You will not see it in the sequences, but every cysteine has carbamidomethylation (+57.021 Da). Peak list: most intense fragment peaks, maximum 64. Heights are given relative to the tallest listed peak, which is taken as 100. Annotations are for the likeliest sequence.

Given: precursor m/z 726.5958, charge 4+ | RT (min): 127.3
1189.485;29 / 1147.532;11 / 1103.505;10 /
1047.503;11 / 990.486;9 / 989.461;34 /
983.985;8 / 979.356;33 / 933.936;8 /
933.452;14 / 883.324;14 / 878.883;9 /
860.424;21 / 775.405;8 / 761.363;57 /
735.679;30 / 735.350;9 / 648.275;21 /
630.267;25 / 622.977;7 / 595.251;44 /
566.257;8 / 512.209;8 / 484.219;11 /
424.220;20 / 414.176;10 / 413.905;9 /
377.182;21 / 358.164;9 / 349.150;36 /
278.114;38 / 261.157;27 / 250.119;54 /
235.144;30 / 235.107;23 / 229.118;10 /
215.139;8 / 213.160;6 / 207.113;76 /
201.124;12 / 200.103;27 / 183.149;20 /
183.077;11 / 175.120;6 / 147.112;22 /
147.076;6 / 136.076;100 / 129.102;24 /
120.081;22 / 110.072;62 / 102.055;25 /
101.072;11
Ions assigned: y1 at 147.11; y2 at 261.16; y3 at 424.22; y6 at 775.41; y15(2+) at 933.45; y17(2+) at 1047.50; b2 at 235.11; b3 at 349.15; b4 at 512.21; y1-18 at 129.10; a2 at 207.11; a4 at 484.22; int(NYV) at 377.18; imm Q at 101.07; imm E at 102.06; imm H at 110.07; imm F at 120.08; imm Y at 136.08
Peptide call: AYNYVAQEVDDYHAFQTLTHIYNK
Confidence: 90%
Other candidates: nothing close
Theoretical neutral mass: 2902.3562 Da
Precursor mass error: -0.7 ppm
Share of listed intensity explained: 45%
Source protein: UDP-glucose:glycoprotein glucosyltransferase 1 (UGGT1, Q9NYU2)
Position in protein: 554-577
Species: Homo sapiens
Observed mass: 2902.354 Da
Order not fixed by the main ion series: A1-Y2, V5-Q7, E8-V9, D10-L18, T19-I21

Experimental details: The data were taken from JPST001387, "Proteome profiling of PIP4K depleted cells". Sample species: Homo sapiens. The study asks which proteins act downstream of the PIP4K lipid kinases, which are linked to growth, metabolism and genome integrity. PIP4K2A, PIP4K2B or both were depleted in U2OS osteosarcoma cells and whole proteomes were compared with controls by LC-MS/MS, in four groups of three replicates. Proteolysis: trypsin. The data come from Q Exactive.